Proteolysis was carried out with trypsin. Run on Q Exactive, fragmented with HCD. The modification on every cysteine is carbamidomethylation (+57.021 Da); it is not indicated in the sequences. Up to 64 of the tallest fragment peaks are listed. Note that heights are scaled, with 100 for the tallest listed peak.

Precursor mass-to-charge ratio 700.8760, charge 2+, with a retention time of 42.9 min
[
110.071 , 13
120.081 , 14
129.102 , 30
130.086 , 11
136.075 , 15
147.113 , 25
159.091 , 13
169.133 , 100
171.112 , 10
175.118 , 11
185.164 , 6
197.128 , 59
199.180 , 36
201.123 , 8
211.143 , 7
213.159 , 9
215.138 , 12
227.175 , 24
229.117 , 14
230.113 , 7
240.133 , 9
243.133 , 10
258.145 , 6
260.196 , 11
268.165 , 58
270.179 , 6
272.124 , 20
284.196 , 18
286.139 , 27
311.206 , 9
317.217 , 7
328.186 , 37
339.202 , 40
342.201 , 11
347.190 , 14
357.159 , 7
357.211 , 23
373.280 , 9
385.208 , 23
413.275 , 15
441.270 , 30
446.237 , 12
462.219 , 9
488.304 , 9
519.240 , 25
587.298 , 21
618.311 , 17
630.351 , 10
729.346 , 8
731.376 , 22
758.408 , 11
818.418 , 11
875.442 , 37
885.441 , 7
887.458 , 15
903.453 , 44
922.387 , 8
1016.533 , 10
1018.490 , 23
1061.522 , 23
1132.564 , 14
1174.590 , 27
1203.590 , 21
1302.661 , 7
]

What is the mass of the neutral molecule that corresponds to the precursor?
Subtract 1.00728 from the m/z and multiply the result by 2: 1399.737 Da.

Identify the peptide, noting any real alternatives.
ILGVMEQAISSPR
Posterior probability: 0.90
Alternatives: nothing close

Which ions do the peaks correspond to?
175.118,y1
199.180,a2
227.175,b2
284.196,b3
446.237,y4
630.351,y6
758.408,y7
887.458,y8
1018.490,y9
1174.590,y11

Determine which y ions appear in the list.
y1, y4, y6, y7, y8, y9 and y11.

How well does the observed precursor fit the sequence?
Computed m/z 700.8819, giving -8.5 ppm error.